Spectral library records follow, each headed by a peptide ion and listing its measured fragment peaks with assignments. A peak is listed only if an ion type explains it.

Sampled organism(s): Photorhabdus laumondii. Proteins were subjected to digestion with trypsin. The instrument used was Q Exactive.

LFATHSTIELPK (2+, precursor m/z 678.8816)
[244.166 100] = y2;
[233.165 36] = a2;
[110.072 32] = immonium H;
[1000.510 31] = b9;
[261.160 30] = b2;
[120.081 25] = immonium F;
[129.103 22] = y1-H2O;
[787.457 22] = y7;
[548.804 18] = y10(2+);
[226.155 18] = y2-H2O;
[462.762 18] = y8(2+);
[147.113 17] = y1;
[622.339 17] = y11(2+);
[1096.600 17] = y10;
[924.516 16] = y8;
[1113.596 15] = b10;
[513.286 14] = y9(2+);
[357.250 13] = y3;
[740.366 11] = b7-H2O;
[1025.566 10] = y9;
[332.197 9] = b3;
[669.876 9] = parent-H2O(2+);
[871.469 7] = b8;
[570.303 6] = b5;
[758.382 6] = b7;
[542.309 6] = a5;
[700.424 6] = y6;
[982.499 6] = b9-H2O;
[130.087 5] = y1-NH3;
[657.336 5] = b6;
[239.114 5] = internal TH;
[1095.592 5] = b10-H2O;
[102.056 4] = immonium E;
[539.798 4] = y10-H2O(2+);
[613.336 4] = y11-H2O(2+);
[486.295 4] = y4;
[173.093 4] = internal AT;
[453.757 4] = y8-H2O(2+)
Confidence: 0.99

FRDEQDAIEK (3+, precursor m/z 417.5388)
[120.081 100] = immonium F;
[129.103 75] = y1-H2O;
[258.145 64] = y2-H2O;
[276.156 64] = y2;
[147.113 62] = y1;
[389.239 46] = y3;
[575.304 46] = y5;
[460.277 43] = y4;
[548.246 43] = b4;
[130.087 36] = y1-NH3;
[419.204 29] = b3;
[102.055 26] = immonium E;
[287.150 25] = b2-NH3;
[791.331 25] = b6;
[101.071 19] = immonium Q;
[520.252 17] = a4;
[274.627 16] = b4(2+);
[304.177 16] = b2;
[88.040 13] = immonium D;
[157.134 12] = internal AI-CO;
[676.305 12] = b5;
[686.336 12] = y6-NH3;
[185.128 10] = internal AI;
[774.308 10] = b6-NH3;
[300.155 9] = internal DAI;
[338.657 9] = b5(2+);
[187.072 8] = internal DA;
[862.370 8] = b7;
[243.134 8] = internal IE;
[215.140 8] = internal IE-CO;
[530.234 8] = b4-H2O;
[387.657 7] = b6-NH3(2+);
[401.179 7] = internal RDE;
[845.340 7] = b7-NH3;
[217.082 7] = internal DE-CO;
[159.077 6] = internal DA-CO;
[396.170 6] = b6(2+);
[245.077 5] = internal DE
Confidence: 0.99

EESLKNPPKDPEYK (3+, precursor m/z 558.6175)
[129.103 100] = y1-H2O;
[536.272 77] = y4;
[310.177 72] = y2;
[552.615 58] = parent-H2O(3+);
[147.113 39] = y1;
[231.098 30] = a2;
[560.786 30] = b10-H2O(2+);
[136.076 29] = immonium Y;
[683.337 28] = b6-H2O;
[130.087 26] = y1-NH3;
[973.499 23] = y8;
[487.254 19] = y8(2+);
[241.082 18] = b2-H2O;
[438.237 18] = internal PPKD;
[708.382 18] = y12(2+);
[213.087 16] = internal DP;
[227.103 16] = internal PE;
[876.445 15] = y7;
[664.332 15] = internal PPKDPE;
[673.833 14] = b12-H2O(2+);
[569.790 12] = b10(2+);
[443.261 12] = internal SLKN;
[259.093 12] = b2;
[569.293 11] = b5-H2O;
[608.322 11] = y10(2+);
[328.114 11] = b3-H2O;
[673.349 11] = a6;
[779.394 10] = y6;
[651.294 9] = y5;
[323.209 9] = internal PPK;
[701.343 8] = b6;
[472.583 8] = y12(3+);
[441.196 7] = b4-H2O;
[292.164 7] = y2-H2O;
[147.077 7] = y2-NH3(2+);
[242.186 7] = internal LK;
[341.184 7] = internal PKD;
[199.108 7] = internal PE-CO;
[609.318 7] = b11-H2O(2+);
[390.166 6] = internal PEY;
[664.858 6] = y11(2+);
[226.155 6] = internal PK
Confidence: 0.99

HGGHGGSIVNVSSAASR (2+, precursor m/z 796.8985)
[787.893 100] = parent-H2O(2+);
[1204.631 72] = y13;
[728.369 62] = y16(2+);
[195.088 48] = b2;
[699.858 42] = y15(2+);
[389.168 34] = b4;
[890.470 30] = y9;
[1147.605 30] = y12;
[671.346 29] = y14(2+);
[110.072 28] = immonium H;
[791.399 26] = y8;
[252.110 25] = b3;
[1398.709 22] = y15;
[234.099 19] = b3-H2O;
[361.173 19] = a4;
[1341.688 19] = y14;
[578.290 18] = y6;
[446.190 15] = b5;
[175.119 15] = y1;
[1090.585 13] = y11;
[719.367 11] = y16-H2O(2+);
[1455.719 11] = y16;
[802.394 11] = b9;
[1003.562 11] = y10;
[703.330 9] = b8;
[503.212 9] = b6;
[685.318 9] = b8-H2O;
[1015.502 8] = b11;
[491.256 8] = y5;
[167.093 7] = a2;
[719.858 7] = y16-NH3(2+);
[590.243 7] = b7;
[916.442 5] = b10
Confidence: 0.99

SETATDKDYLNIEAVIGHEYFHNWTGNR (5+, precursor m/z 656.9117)
[759.337 100] = y12(2+);
[815.880 88] = y13(2+);
[965.454 81] = y16(2+);
[900.932 71] = y15(2+);
[747.353 56] = y6;
[865.415 42] = y14(2+);
[633.309 41] = y5;
[884.421 41] = y7;
[730.826 34] = y11(2+);
[447.231 32] = y4;
[1011.426 32] = b9;
[643.972 27] = y16(3+);
[228.134 26] = internal LN;
[600.958 25] = y15(3+);
[1194.545 25] = y9;
[956.948 23] = y16-NH3(2+);
[848.362 19] = b8;
[544.255 18] = y13(3+);
[318.130 17] = b3;
[1323.589 16] = y10;
[1031.483 16] = y8;
[681.666 15] = y17(3+);
[956.448 15] = y16-H2O(2+);
[346.183 15] = y3;
[300.119 14] = b3-H2O;
[662.298 13] = y10(2+);
[577.281 13] = y14(3+);
[1022.001 12] = y17(2+);
[506.560 11] = y12(3+);
[442.710 11] = y7(2+);
[300.155 11] = internal EAV;
[243.134 11] = internal IE;
[634.324 11] = y5+i;
[371.156 11] = b4-H2O;
[750.825 10] = y12-NH3(2+);
[1079.020 10] = y18(2+)
Confidence: 0.99